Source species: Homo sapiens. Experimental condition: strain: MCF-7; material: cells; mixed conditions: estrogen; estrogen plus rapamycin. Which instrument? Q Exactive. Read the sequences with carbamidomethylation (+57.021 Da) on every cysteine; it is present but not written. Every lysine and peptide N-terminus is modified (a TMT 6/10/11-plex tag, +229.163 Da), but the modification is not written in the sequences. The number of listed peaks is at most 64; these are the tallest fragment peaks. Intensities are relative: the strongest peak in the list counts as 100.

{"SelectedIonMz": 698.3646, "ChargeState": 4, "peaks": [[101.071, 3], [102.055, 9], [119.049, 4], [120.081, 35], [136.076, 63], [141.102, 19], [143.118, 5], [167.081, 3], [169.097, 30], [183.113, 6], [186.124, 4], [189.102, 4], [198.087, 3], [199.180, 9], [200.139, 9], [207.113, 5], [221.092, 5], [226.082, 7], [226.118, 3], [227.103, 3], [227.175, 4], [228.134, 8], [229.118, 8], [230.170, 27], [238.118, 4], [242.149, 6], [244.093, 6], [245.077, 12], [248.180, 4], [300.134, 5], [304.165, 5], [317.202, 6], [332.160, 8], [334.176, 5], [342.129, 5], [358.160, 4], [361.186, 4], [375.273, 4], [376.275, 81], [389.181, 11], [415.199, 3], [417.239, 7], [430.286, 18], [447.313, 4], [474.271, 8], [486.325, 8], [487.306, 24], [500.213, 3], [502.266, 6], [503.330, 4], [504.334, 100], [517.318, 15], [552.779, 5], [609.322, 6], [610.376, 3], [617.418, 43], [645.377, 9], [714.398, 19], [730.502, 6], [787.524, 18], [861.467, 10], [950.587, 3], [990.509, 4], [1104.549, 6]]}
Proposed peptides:
  SLSQS[Phospho]FENLLDEPAYGLIQK [99%]
Precursor mass error: -0.0 ppm; Cleavages seen: 10 of 19; Precursor neutral mass: 2789.429 Da; Order not shown by the fragments: S5-A14
Peak labels:
376.275 y1
504.334 y2
617.418 y3
730.502 y4
787.524 y5
950.587 y6
317.202 b1
430.286 b2
517.318 b3
645.377 b4
486.325 y2-H2O
487.306 y2-NH3
714.398 b5-H3PO4
861.467 b6-H3PO4
990.509 b7-H3PO4
1104.549 b8-H3PO4
141.102 int. PA-CO
169.097 int. PA
199.180 int. LL-CO
200.139 int. NL-CO
221.092 int. YG
226.082 int. EN-H2O
227.103 int. EP
227.175 int. LL
228.134 int. NL
229.118 int. LD
242.149 int. IQ
244.093 int. EN
245.077 int. DE
332.160 int. PAY
334.176 int. YGL
342.129 int. DEP
358.160 int. LDE
389.181 int. PAYG
502.266 int. PAYGL
101.071 immonium Q
102.055 immonium E
120.081 immonium F
136.076 immonium Y
230.170 whole tag